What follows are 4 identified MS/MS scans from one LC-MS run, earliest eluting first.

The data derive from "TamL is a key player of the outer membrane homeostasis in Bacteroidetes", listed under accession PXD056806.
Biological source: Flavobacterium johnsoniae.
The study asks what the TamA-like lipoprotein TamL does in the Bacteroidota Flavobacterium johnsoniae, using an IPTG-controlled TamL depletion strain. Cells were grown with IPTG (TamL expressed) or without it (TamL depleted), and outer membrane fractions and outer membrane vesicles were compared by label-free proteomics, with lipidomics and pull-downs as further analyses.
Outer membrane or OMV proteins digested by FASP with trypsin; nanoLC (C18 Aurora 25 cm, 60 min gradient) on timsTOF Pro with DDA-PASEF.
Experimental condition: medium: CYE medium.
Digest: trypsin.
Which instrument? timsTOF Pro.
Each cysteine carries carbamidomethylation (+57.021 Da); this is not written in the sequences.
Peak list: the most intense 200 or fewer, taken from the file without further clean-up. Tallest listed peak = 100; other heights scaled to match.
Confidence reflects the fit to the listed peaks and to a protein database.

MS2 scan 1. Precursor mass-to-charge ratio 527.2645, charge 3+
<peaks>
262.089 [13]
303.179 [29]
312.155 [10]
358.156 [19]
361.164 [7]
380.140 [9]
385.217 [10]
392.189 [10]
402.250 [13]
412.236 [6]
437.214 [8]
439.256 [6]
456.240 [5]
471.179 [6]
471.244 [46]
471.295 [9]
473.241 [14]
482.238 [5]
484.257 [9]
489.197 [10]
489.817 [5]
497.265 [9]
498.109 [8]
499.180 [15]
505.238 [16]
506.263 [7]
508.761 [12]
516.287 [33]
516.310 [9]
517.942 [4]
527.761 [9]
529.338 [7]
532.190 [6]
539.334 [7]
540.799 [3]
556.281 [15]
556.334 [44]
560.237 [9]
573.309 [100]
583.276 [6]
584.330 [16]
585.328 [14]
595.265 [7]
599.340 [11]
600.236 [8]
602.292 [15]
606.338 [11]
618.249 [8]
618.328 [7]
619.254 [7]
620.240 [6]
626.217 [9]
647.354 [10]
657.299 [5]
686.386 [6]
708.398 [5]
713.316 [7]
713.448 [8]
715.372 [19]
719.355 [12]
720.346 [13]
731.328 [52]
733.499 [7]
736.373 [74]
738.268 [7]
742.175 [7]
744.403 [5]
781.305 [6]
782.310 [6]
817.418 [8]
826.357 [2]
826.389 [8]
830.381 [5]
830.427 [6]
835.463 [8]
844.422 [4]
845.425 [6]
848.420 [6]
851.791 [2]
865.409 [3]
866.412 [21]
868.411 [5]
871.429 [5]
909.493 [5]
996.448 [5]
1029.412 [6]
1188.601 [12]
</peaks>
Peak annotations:
y2: 303.179
y3-NH3: 385.217
y3: 402.250
b4: 471.244
internal EDIM: 489.197
y4: 516.287
y5-NH3: 556.281
a5: 556.334
y5: 573.309
b5: 584.330
b6: 715.372
y6-NH3: 719.355
y6: 736.373
b7-H2O: 826.389
b7: 844.422
y7: 865.409
y8: 996.448
Proposed sequence: IIEDIMEYGNVQR
Assignment confidence: 99%
Theoretical neutral mass: 1578.7712 Da
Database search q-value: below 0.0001
Neutral mass: 1578.772 Da
Order taken from the database: I1-D4, Q12-R13

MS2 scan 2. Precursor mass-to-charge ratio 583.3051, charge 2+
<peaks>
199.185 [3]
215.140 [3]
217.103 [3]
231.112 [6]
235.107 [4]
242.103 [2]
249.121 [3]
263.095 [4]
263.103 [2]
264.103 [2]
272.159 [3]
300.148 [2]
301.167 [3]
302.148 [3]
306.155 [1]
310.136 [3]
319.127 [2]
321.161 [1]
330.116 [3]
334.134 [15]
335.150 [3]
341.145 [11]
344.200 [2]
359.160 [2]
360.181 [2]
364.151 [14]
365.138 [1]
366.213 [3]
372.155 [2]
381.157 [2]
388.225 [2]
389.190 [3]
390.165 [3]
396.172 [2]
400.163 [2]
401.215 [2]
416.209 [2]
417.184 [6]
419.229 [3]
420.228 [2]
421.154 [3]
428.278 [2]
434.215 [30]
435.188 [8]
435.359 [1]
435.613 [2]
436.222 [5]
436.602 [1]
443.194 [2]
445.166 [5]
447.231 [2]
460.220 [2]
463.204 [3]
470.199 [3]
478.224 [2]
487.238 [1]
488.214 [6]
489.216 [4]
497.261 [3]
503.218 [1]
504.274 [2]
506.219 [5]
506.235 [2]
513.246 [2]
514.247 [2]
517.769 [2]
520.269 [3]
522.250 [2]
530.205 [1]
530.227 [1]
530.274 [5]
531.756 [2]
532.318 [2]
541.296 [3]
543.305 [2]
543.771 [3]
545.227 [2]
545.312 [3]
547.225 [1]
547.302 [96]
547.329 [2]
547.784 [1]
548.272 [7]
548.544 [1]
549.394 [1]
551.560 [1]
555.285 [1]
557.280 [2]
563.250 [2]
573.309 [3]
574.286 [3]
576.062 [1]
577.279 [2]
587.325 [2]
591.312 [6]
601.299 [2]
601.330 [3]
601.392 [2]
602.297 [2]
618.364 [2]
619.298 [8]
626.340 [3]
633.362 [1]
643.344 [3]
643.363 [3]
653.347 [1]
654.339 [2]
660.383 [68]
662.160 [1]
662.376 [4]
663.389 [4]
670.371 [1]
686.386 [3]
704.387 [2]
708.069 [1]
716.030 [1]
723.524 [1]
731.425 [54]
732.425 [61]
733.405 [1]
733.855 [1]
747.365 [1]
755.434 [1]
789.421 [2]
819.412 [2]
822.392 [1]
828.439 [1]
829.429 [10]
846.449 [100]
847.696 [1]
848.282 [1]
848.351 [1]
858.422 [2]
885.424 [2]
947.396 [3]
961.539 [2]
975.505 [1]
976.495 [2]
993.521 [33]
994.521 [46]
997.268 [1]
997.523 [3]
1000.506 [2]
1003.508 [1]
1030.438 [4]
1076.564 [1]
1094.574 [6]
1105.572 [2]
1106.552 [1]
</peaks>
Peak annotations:
internal TF-H2O: 231.112
internal FD-CO: 235.107
internal TF: 249.121
internal FD: 263.103
b3-H2O: 302.148
y2: 306.155
internal TFD: 364.151
y6++: 366.213
y3-H2O: 416.209
b4-H2O: 417.184
y3: 434.215
b4: 435.188
b5-H2O: 488.214
b5-H2O M+1: 489.216
y8++: 497.261
b5: 506.219
y4-NH3: 530.274
y4: 547.302
y9++: 547.784
a6: 591.312
b6-H2O: 601.299
b6-H2O M+1: 602.297
b6: 619.298
y5-NH3: 643.363
y5: 660.383
y6: 731.425
y7-H2O: 828.439
y7-NH3: 829.429
y7: 846.449
y8-H2O: 975.505
y8-NH3: 976.495
y8: 993.521
y9-H2O: 1076.564
y9: 1094.574
Proposed sequence: ATFDALLQMR
Assignment confidence: 99%
Theoretical neutral mass: 1164.5961 Da
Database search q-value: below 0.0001
Species: Flavobacterium johnsoniae
Neutral mass: 1164.596 Da
Order taken from the database: M9-R10

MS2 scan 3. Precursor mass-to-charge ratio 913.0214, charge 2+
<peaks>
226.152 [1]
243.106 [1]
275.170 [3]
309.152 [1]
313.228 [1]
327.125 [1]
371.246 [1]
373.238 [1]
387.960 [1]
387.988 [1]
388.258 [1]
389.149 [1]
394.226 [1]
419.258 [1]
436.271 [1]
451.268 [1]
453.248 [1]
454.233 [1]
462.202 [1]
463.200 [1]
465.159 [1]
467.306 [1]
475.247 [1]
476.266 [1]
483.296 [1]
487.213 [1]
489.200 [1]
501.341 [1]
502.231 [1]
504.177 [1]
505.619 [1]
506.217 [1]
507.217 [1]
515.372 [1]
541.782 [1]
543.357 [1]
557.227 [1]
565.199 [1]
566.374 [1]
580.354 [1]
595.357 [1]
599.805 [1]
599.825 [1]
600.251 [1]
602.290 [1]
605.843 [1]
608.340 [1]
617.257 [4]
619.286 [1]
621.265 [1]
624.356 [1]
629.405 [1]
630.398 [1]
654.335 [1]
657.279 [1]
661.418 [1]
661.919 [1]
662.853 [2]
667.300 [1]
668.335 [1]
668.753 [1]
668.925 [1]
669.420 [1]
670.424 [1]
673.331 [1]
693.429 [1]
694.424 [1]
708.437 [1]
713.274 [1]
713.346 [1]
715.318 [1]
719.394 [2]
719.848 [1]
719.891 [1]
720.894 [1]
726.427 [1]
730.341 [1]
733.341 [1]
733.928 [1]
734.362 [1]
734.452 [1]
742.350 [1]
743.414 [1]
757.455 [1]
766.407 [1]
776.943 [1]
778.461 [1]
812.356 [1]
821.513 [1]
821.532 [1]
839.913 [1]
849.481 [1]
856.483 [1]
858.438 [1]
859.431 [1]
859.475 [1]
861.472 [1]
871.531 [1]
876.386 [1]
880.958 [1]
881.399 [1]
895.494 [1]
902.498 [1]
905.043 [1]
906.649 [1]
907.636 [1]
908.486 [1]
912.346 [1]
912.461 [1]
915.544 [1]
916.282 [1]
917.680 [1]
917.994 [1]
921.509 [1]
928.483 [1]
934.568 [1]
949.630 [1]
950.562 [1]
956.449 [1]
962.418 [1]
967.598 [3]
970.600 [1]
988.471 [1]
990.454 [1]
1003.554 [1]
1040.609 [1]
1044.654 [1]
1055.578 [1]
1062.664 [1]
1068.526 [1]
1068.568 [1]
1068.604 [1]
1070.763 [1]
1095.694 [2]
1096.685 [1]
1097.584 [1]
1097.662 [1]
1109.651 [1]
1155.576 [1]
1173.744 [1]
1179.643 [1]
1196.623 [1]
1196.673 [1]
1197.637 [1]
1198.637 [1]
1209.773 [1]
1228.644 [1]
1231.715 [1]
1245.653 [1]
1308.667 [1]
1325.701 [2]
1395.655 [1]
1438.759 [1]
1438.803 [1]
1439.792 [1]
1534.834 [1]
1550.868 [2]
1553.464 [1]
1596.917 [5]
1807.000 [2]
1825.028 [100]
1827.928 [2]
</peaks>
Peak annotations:
y2: 275.170
y3: 388.258
b4: 489.200
y4: 501.341
b5: 617.257
y5: 629.405
b11-NH3++: 654.335
b11++: 662.853
y11++: 668.925
y11++ M+1: 669.420
b12++: 719.394
b12++ M+1: 719.891
b6: 730.341
y6: 757.455
y14++: 856.483
b7: 858.438
y8-NH3: 950.562
y8: 967.598
b9: 1068.568
y9: 1095.694
b10: 1196.623
b13: 1550.868
y13: 1596.917
precursor: 1825.028
Proposed sequence: IDMEQLKPLQQLIKQ
Assignment confidence: 99%
Theoretical neutral mass: 1824.0179 Da
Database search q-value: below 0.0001
Species: Flavobacterium johnsoniae
Neutral mass: 1824.028 Da
Order taken from the database: M3-E4, P8-L9, K14-Q15

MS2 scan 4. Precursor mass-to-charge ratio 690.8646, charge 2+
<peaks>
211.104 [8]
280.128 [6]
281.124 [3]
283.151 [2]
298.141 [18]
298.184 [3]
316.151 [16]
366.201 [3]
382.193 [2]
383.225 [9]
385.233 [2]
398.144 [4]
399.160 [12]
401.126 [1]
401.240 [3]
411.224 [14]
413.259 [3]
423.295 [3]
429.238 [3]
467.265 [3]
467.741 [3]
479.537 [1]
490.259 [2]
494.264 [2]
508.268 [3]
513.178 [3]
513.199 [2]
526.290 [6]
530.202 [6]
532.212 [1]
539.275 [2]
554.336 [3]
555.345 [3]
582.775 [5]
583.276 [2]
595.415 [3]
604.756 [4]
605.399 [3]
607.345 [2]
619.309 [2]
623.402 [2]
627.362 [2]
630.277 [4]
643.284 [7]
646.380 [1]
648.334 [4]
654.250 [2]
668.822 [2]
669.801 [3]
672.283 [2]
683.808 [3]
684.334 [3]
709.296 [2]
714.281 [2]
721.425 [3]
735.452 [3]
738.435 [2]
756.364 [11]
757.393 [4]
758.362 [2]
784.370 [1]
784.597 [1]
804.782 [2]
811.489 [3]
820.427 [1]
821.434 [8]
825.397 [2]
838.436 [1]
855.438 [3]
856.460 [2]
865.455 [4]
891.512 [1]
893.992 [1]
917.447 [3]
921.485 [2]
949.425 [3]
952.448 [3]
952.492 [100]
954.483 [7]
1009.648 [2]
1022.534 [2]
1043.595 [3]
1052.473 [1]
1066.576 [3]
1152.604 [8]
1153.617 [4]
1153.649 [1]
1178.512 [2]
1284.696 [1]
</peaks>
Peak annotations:
b2-H2O: 211.104
b3-H2O: 298.141
b3: 316.151
internal IMH: 382.193
y3: 399.160
a4: 401.240
b4-H2O: 411.224
internal IPVL: 423.295
b4: 429.238
y8-H2O++: 467.741
b5-H2O: 508.268
y4-NH3: 513.178
b5: 526.290
y4: 530.202
internal PVLIM: 554.336
b6-H2O: 607.345
y5: 643.284
b7: 738.435
y6: 756.364
y7: 855.438
y8: 952.492
y10: 1152.604
y10 M+1: 1153.617
Proposed sequence: EVSIPVLIMHEN
Assignment confidence: 99%
Theoretical neutral mass: 1379.7119 Da
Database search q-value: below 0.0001
Species: Flavobacterium johnsoniae
Neutral mass: 1379.715 Da
Order taken from the database: E1-V2, H10-N12